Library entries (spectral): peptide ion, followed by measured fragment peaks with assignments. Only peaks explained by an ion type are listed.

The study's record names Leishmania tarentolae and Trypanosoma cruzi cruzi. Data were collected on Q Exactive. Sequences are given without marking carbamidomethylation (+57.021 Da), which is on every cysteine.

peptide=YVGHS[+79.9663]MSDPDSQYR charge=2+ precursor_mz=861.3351
136.0755	137 <Imm-Y>
167.0925	120 <internal GH-CO>
175.1188	92 <y1>
195.0873	212 <internal GH>
235.1436	105 <a2>
429.2234	165 <a4>
457.2191	139 <b4>
526.2390	60 <b5-H3PO4>
553.2732	403 <y4>
652.7704	201 <y11-H3PO4^2>
653.2639	62 <y11-H3PO4^2 isotope>
657.2815	118 <b6-H3PO4>
681.2784	231 <y12-H3PO4^2>
701.7582	113 <y11^2>
730.2650	155 <y12^2>
748.3272	66 <y6-NH3>
765.3524	999 <y6>
812.3450	773 <p-H3PO4^2>
859.3458	164 <b8-H3PO4>
880.3781	94 <y7>
957.3229	90 <b8>
967.4141	201 <y8>
1098.4453	233 <y9>
1167.4629	296 <y10-H3PO4>
1265.4451	69 <y10>
1361.5604	126 <y12-H3PO4>
Match probability: 0.99